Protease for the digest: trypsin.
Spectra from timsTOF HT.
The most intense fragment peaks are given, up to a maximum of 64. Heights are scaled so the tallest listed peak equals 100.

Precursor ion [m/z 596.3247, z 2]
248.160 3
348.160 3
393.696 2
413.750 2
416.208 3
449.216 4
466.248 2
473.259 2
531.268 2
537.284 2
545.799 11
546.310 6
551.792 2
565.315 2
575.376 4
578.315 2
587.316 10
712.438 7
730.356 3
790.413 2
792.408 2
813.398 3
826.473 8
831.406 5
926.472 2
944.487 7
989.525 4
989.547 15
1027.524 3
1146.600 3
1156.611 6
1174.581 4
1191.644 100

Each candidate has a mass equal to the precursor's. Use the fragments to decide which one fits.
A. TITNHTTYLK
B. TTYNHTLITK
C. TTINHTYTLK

B, i.e. TTYNHTLITK.

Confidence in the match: almost certain
Interpreted peaks: {"y2": 248.160, "y5": 575.376, "y6": 712.438, "y7": 826.473, "y7++": 413.750, "y8": 989.547, "y9++": 545.799, "b7": 831.406, "b7++": 416.208, "b8": 944.487, "y9-NH3++": 537.284, "b3-H2O": 348.160, "b7-H2O": 813.398, "b8-H2O": 926.472, "b9-H2O": 1027.524, "precursor-H2O++": 587.316, "precursor": 1191.644}